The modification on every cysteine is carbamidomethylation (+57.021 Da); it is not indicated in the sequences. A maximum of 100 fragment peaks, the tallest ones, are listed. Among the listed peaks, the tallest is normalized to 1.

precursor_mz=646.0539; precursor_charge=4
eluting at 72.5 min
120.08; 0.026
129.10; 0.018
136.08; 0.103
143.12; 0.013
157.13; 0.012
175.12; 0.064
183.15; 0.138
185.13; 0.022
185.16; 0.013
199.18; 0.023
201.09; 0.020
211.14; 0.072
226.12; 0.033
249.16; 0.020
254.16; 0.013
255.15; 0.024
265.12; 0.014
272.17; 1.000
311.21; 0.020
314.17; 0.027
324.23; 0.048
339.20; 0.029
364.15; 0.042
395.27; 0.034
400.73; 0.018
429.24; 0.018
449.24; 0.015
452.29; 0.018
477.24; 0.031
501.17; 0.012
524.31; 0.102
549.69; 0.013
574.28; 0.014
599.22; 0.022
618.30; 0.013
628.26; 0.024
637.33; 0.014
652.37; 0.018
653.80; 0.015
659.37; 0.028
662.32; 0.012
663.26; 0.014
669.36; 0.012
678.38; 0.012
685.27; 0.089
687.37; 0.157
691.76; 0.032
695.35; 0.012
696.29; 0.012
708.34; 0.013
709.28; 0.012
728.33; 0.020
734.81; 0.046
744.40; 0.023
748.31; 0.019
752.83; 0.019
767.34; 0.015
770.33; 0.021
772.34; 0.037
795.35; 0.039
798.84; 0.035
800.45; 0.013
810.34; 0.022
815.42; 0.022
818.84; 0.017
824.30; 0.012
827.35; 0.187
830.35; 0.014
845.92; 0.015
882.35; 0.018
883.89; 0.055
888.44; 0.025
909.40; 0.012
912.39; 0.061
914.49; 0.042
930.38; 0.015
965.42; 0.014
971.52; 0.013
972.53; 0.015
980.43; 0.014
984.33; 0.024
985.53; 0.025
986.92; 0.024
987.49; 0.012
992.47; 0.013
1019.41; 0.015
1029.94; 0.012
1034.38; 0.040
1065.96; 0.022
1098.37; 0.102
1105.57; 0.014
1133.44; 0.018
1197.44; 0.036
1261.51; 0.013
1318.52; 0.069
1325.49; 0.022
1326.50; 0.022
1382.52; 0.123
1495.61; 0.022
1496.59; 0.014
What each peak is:
136.08 immonium Y
157.13 internal IA-CO
175.12 y1
183.15 internal PI-CO
185.13 internal IA
201.09 internal AE
211.14 internal PI
226.12 b3
254.16 y2-H2O
255.15 y2-NH3
272.17 y2
311.21 a4
314.17 internal IAE
324.23 internal PII
339.20 b4
364.15 internal AEY
395.27 internal APII
452.29 b5
477.24 internal IAEY
501.17 internal HM[Oxidation]TD
524.31 internal PIIAE
652.37 b7
685.27 y11^2
687.37 internal PIIAEY
708.34 y6-CH4SO
734.81 y12^2
770.33 y13^2
772.34 y6
795.35 y15-CH4SO^2
798.84 y14^2
815.42 b8
818.84 y15-NH3^2
827.35 y15^2
883.89 y16^2
909.40 y7
965.42 y17^2
980.43 y8
985.53 b10
1029.94 y18^2
Plausible peptides:
* GAPIIAEYLGGAVNCDAHHM[Oxidation]TDPR, 0.99
Formula: C109H169N33O36S2
Mass error: +0.6 ppm
Explained intensity: 66%
Backbone bonds with an ion: 16 of 23
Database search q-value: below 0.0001
Source protein: 3-oxoacyl-[acyl-carrier-protein] synthase I, chloroplastic (KIW84_072307, A0A9D4VL38)
Observed mass: 2580.186 Da
Order taken from the database: G1-P3, N14-D16, H19-D22

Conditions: The sample comes from Lathyrus oleraceus. Experimental condition: material: chloroplast membrane fraction; extract: sucrose gradient membrane fraction, in-gel tryptic digest. Protease used: trypsin. Source instrument: Orbitrap Eclipse.